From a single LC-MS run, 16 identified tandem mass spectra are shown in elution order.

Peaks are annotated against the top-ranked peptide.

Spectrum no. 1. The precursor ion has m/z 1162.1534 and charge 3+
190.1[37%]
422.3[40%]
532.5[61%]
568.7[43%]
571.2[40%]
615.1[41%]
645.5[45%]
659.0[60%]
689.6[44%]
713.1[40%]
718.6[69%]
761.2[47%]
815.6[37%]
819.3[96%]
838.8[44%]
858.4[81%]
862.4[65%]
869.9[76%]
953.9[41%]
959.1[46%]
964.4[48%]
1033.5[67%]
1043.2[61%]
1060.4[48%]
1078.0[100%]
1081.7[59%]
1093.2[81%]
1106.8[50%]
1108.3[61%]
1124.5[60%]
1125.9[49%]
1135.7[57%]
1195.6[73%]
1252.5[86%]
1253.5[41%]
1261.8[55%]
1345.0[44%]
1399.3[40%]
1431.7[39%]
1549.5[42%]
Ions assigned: y5 at 532.5, y8 at 819.3, y11 at 1124.5, y12 at 1195.6, y13 at 1252.5, y20²⁺ at 1033.5, y24²⁺ at 1261.8, b17²⁺ at 838.8, b10-H2O at 858.4, b12 or b21²⁺ at 1060.4, y13 isotope at 1253.5
Leading candidate: KEGGGDSSASSPTEEEQEQGEIGACSDEGTAQEGK [90%]

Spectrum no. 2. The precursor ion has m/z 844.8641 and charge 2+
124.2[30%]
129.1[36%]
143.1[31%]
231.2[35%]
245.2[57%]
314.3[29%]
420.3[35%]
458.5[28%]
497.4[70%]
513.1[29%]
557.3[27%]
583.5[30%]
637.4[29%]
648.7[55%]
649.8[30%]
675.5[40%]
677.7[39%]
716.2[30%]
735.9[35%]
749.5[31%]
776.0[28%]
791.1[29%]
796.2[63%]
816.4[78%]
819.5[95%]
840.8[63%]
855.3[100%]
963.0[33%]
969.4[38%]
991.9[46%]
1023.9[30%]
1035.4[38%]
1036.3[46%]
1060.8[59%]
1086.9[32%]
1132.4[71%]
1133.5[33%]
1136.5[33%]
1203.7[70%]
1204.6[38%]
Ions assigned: y4 at 420.3, y9 at 855.3, y10 at 969.4, y11 at 1132.4, y12 at 1203.7, b2 at 129.1, b6 at 557.3, b8-H2O at 816.4, y11 isotope at 1133.5, y12 isotope at 1204.6
Leading candidate: AGDELAYNSSSACASSR [90%]

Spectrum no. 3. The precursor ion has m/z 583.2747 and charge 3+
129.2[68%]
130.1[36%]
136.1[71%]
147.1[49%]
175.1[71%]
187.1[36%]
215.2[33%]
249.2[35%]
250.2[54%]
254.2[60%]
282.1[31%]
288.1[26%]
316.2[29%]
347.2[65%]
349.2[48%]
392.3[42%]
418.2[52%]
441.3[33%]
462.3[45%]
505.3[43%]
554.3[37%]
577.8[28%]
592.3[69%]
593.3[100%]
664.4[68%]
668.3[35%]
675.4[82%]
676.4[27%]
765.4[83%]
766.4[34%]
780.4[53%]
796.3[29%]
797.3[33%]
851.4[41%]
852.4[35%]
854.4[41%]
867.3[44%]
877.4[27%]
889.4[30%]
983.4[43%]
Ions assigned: y1 at 147.1, y2 at 250.2, y3 at 349.2, y4 at 462.3, y5 at 593.3, y6 at 664.4, y7 at 765.4, b2 at 175.1, b4 at 441.3, b5 at 554.3, b6 at 668.3, b7 at 797.3, b8 at 854.4, b9 at 983.4, y1-H2O at 129.2, y5-H2O²⁺ at 288.1, y8-NH3 at 877.4, y7 isotope at 766.4
Leading candidate: SSEHINEGETAMLVCK [90%]

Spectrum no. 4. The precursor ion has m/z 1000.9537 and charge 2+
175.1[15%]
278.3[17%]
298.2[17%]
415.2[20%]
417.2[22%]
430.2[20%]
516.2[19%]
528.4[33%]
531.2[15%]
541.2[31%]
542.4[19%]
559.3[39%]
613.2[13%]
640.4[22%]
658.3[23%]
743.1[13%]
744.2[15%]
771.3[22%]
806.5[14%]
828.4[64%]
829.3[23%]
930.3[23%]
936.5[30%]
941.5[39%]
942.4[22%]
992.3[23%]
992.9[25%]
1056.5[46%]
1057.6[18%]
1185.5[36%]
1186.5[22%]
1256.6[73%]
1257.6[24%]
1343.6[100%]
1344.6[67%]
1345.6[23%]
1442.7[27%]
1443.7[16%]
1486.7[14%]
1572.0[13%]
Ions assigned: y1 at 175.1, y2 at 278.3, y3 at 415.2, y4 at 528.4, y7 at 771.3, y8 at 828.4, y9 at 941.5, y10 at 1056.5, y11 at 1185.5, y12 at 1256.6, y13 at 1343.6, y14 at 1442.7, y18²⁺ at 930.3, b5 at 430.2, b6 at 559.3, b7 at 658.3, b6-H2O at 541.2, b7-H2O at 640.4, a6 at 531.2, precursor-H2O²⁺ at 992.3, y8 isotope at 829.3, y9 isotope at 942.4, y10 isotope at 1057.6, y11 isotope at 1186.5, y12 isotope at 1257.6, y13 isotope at 1344.6, y14 isotope at 1443.7
Leading candidate: AATGEEVSAEDLGGADLHCR [90%]

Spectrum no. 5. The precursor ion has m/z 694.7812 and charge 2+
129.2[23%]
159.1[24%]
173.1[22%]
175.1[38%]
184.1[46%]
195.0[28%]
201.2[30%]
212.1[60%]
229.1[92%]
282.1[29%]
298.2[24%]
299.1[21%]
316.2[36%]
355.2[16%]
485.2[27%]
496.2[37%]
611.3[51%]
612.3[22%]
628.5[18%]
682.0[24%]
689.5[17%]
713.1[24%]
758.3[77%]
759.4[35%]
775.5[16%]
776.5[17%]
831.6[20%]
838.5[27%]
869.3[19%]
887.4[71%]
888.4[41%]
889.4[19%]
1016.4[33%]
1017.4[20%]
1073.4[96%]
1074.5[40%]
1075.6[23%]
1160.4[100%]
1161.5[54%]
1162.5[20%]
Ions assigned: y1 at 175.1, y4 at 496.2, y5 at 611.3, y6 at 758.3, y7 at 887.4, y8 at 1016.4, y9 at 1073.4, y10 at 1160.4, b2 at 229.1, b3 at 316.2, y7-H2O at 869.3, b2-NH3 at 212.1, b3-H2O at 298.2, b4-H2O at 355.2, b5-NH3 at 485.2, a2 at 201.2, y5 isotope at 612.3, y6 isotope at 759.4, y7 isotope at 888.4, y8 isotope at 1017.4, y9 isotope at 1074.5, y10 isotope at 1161.5
Leading candidate: NNSGEEFDCAFR [90%]

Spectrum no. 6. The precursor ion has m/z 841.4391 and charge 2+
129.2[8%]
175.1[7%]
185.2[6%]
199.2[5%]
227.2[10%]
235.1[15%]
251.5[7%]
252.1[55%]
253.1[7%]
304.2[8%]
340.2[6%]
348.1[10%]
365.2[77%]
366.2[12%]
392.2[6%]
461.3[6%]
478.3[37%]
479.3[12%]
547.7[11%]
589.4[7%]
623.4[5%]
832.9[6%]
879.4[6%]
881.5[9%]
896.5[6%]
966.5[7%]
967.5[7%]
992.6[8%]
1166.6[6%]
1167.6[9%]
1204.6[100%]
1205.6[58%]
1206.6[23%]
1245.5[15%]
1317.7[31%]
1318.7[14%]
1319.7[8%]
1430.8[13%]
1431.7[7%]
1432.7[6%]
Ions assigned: y1 at 175.1, y8 at 879.4, y9 at 992.6, y11 at 1204.6, y12 at 1317.7, y13 at 1430.8, b2 at 252.1, b3 at 365.2, b4 at 478.3, b2-NH3 at 235.1, b3-NH3 at 348.1, b4-NH3 at 461.3, b3 isotope at 366.2, b4 isotope at 479.3, y12 isotope at 1318.7, y13 isotope at 1431.7
Leading candidate: NHLLPDIVTCVQSSR [90%]

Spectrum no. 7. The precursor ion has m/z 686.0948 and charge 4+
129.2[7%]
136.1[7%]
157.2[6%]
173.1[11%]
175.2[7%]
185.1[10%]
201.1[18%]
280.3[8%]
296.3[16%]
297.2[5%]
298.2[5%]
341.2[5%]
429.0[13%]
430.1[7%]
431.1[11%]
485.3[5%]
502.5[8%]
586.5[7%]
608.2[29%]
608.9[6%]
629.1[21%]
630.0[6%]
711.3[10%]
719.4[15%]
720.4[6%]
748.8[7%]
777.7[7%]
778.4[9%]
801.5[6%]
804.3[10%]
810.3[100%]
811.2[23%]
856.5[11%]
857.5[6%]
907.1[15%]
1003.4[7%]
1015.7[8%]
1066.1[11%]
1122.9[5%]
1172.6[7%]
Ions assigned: y1 at 175.2, y6 at 719.4, y7 at 856.5, y7²⁺ at 429.0, y8²⁺ at 502.5, y11²⁺ at 629.1, y16²⁺ at 907.1, y18²⁺ at 1015.7, y19²⁺ at 1066.1, y19³⁺ at 711.3, y20²⁺ at 1122.9, y20³⁺ at 748.8, y22³⁺ at 810.3, b2 at 201.1, y1-H2O at 157.2, y22-H2O³⁺ at 804.3, b3-H2O at 296.3, a2 at 173.1, y6 isotope at 720.4, y7 isotope at 857.5
Leading candidate: LSIPSLTCNPDKTDGPVFHSNTLER [90%]

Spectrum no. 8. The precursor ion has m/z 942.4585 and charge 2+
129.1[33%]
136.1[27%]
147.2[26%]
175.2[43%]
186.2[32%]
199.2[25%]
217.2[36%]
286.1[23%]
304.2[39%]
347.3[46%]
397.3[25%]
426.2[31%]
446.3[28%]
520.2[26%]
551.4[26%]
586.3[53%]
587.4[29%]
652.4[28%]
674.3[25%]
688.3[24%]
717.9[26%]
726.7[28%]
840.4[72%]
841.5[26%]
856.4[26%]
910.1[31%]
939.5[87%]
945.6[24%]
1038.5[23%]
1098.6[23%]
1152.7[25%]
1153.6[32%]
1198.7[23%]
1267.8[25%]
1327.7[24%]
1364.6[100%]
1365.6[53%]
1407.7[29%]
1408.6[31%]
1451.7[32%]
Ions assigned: y1 at 147.2, y3 at 347.3, y5 at 551.4, y6 at 652.4, y8 at 840.4, y9 at 939.5, y10 at 1038.5, y11 at 1152.7, y12 at 1267.8, y13 at 1364.6, y14 at 1451.7, y14²⁺ at 726.7, b2 at 217.2, b3 at 304.2, b5 at 520.2, b9 at 945.6, y1-H2O at 129.1, b2-H2O at 199.2, b3-H2O at 286.1, y8 isotope at 841.5, y13 isotope at 1365.6
Leading candidate: LCSESPDNVVSTTGFSIK [90%]

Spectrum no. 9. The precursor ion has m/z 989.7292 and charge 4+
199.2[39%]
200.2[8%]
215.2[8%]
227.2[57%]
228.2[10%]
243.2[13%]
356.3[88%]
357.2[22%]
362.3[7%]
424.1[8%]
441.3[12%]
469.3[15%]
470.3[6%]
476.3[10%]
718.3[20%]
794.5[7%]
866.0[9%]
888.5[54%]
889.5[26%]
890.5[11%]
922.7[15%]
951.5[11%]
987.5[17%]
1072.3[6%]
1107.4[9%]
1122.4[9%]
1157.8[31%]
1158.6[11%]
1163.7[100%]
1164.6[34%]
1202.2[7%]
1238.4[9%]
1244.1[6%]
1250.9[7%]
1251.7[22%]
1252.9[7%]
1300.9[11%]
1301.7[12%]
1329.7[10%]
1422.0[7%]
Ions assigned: y4 at 362.3, y5 at 476.3, y7 at 718.3, y9 at 888.5, y10 at 987.5, y17²⁺ at 794.5, y37³⁺ at 1244.1, b2 at 227.2, b3 at 356.3, b4 at 469.3, b37³⁺ at 1251.7, a2 at 199.2, a4 at 441.3, b3 isotope at 357.2, b4 isotope at 470.3, y9 isotope at 889.5
Leading candidate: ILEIPGPGDNQHFGDLHQTELGPSGAGCQVGINQNGTGK [90%]

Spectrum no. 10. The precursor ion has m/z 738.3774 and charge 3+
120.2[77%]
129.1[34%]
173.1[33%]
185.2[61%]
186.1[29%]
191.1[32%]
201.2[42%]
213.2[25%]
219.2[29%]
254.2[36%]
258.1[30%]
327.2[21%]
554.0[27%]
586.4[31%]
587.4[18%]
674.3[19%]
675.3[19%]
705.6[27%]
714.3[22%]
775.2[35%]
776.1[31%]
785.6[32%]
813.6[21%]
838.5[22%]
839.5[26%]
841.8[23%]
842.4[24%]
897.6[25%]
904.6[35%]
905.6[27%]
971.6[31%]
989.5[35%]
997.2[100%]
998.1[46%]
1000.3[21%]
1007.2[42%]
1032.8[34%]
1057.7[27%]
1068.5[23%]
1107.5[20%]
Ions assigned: y13²⁺ at 785.6, y14²⁺ at 842.4, y16²⁺ at 971.6, y17²⁺ at 1007.2, y18²⁺ at 1057.7, b2 at 201.2, y1-H2O at 129.1, b3-H2O at 254.2, a2 at 173.1, y6 or y18³⁺ at 705.6
Leading candidate: VTAMQLYECQLIDKTTLDK [90%]

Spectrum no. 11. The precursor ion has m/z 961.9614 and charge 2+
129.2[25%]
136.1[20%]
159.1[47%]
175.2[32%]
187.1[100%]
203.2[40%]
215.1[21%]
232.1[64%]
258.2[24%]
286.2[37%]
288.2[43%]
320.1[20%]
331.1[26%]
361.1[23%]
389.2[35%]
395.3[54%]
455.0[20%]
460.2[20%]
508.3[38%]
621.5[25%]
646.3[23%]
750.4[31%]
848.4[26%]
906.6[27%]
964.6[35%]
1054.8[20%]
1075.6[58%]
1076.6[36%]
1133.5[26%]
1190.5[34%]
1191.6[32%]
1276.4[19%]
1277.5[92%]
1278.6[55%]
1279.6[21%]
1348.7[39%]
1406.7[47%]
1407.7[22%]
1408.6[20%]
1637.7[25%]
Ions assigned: y1 at 175.2, y2 at 232.1, y3 at 395.3, y4 at 508.3, y5 at 621.5, y6 at 750.4, y9 at 1075.6, y10 at 1190.5, y11 at 1277.5, y12 at 1406.7, y14 at 1637.7, b2 at 187.1, b3 at 286.2, b4 at 389.2, b6 at 646.3, y2-NH3 at 215.1, a2 at 159.1, a3 at 258.2, a4 at 361.1, b8 or y7-NH3 at 848.4, Y immonium at 136.1, y9 isotope at 1076.6, y10 isotope at 1191.6, y11 isotope at 1278.6, y12 isotope at 1407.7
Leading candidate: SVVCQESDLPDELLYGR [90%]

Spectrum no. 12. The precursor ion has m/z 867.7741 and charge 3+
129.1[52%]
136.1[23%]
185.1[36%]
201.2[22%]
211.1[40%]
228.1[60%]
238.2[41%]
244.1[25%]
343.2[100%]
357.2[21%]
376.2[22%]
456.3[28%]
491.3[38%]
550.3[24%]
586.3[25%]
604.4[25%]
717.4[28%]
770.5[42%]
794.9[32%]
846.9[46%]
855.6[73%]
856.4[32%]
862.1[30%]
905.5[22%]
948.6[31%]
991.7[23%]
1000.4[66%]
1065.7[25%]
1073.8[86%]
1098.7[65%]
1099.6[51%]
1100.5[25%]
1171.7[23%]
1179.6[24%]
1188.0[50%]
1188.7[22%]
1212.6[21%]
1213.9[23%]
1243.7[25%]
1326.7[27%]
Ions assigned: y4 at 491.3, y5 at 604.4, y6 at 717.4, y9 at 1098.7, y10 at 1212.6, y11 at 1326.7, y13²⁺ at 770.5, y15²⁺ at 855.6, y17²⁺ at 948.6, y18²⁺ at 1000.4, y19²⁺ at 1073.8, y21²⁺ at 1188.0, b2 at 228.1, b3 at 343.2, b4 at 456.3, b2-NH3 at 211.1, b5-NH3 or y5-H2O at 586.3, precursor-H2O³⁺ at 862.1, y9 isotope at 1099.6
Leading candidate: VQDLFCSVGLNVNNPHFLIMQGR [90%]

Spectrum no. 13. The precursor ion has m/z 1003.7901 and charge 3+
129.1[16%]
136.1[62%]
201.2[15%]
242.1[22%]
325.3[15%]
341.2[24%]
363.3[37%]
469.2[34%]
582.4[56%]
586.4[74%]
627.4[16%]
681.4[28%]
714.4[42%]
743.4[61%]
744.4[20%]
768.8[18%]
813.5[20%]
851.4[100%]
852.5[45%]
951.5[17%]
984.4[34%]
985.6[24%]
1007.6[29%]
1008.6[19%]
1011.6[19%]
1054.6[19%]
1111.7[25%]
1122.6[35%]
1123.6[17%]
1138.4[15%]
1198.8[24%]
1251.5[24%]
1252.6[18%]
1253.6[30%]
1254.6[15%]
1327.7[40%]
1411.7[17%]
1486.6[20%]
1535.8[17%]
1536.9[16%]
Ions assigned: y3 at 363.3, y7 at 851.4, y9 at 1007.6, y10 at 1122.6, y11 at 1253.6, y11²⁺ at 627.4, y13 at 1411.7, b7²⁺ at 469.2, b9 at 1138.4, b10 at 1251.5, b12²⁺ at 743.4, y1-H2O at 129.1, Y immonium at 136.1, y7 isotope at 852.5, y9 isotope at 1008.6, y10 isotope at 1123.6, b10 isotope at 1252.6, y11 isotope at 1254.6
Leading candidate: TDYEYQHSNLYAISAMDGVPFMISEK [90%]

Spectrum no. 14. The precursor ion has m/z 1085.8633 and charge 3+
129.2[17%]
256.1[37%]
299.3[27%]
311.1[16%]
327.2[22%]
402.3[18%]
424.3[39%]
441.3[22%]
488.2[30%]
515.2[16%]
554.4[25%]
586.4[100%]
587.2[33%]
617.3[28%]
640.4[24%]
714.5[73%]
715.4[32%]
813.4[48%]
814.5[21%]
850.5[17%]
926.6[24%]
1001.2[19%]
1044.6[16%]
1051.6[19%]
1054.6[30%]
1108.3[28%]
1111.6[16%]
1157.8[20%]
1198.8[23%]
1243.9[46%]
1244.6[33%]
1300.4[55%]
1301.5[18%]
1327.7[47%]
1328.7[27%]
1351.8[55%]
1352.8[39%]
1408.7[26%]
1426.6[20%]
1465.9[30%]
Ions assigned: y4 at 488.2, y5 at 617.3, y18²⁺ at 1001.2, y19²⁺ at 1051.6, y20²⁺ at 1108.3, y21²⁺ at 1157.8, y23²⁺ at 1243.9, y25²⁺ at 1351.8, b3 at 256.1, b4 at 327.2, b5 at 441.3, b6 at 554.4, y7-NH3 at 850.5, b5-NH3 at 424.3, a4 at 299.3, y11 or y24²⁺ at 1300.4
Leading candidate: AALANLCIGDVITAIDGENTSNMTHLEAQNR [90%]

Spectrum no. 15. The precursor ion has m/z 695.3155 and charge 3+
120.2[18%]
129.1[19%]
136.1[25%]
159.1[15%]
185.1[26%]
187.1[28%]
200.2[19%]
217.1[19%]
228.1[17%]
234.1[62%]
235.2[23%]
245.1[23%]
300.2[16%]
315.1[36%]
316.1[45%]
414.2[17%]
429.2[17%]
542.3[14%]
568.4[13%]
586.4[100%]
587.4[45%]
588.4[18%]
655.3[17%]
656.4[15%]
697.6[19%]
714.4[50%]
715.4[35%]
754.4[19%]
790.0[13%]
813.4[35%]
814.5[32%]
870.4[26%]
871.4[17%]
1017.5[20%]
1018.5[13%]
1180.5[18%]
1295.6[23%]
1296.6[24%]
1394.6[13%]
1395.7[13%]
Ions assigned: y7 at 870.4, y8 at 1017.5, y9 at 1180.5, y10 at 1295.6, y11 at 1394.6, y11²⁺ at 697.6, y12²⁺ at 754.4, y13²⁺ at 790.0, y1-H2O at 129.1, b2-NH3 at 245.1, a2 at 234.1, F immonium at 120.2, Y immonium at 136.1, y7 isotope at 871.4, y8 isotope at 1018.5, y11 isotope at 1395.7
Leading candidate: NFDEALVDYFCDEFKTK [90%]

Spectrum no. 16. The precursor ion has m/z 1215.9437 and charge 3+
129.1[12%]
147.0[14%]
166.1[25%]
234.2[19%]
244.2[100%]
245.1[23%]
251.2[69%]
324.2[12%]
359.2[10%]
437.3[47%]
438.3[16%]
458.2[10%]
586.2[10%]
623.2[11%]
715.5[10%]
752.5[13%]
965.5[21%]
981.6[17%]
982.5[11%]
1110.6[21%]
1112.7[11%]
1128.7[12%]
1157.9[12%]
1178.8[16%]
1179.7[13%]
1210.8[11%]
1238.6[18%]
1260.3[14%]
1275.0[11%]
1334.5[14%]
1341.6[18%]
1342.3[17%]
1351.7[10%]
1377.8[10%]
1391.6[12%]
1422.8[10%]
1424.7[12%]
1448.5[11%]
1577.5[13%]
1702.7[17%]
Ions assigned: y1 at 147.0, y2 at 244.2, y3 at 359.2, y4 at 458.2, y9 at 981.6, y10 at 1110.6, y12 at 1351.7, y13 at 1422.8, y21²⁺ at 1157.9, y24²⁺ at 1341.6, b2 at 251.2, b3 at 437.3, b4 at 623.2, b5 at 752.5, b7 at 965.5, b8 at 1128.7, b18²⁺ at 1112.7, y1-H2O at 129.1, b2-NH3 at 234.2, b3 isotope at 438.3, y9 isotope at 982.5
Leading candidate: IHWWENVYGFDMSCIKDVAIKEPLVDVVDPK [90%]

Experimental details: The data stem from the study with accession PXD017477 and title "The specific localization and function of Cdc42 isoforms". This sample is of Homo sapiens origin. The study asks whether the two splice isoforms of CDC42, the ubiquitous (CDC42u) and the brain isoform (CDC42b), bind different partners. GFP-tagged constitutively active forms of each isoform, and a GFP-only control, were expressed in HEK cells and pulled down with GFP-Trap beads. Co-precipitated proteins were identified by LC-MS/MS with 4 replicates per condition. Sample details: strain: HEK; material: cell lysate; extract: GFP-Trap immunoprecipitation, on-bead trypsin/LysC digest; time: 2 days after transfection. The protease here was trypsin. Data were collected with HCD fragmentation on Orbitrap Fusion. Fragments were measured at unit resolution, so match them within 0.5 m/z.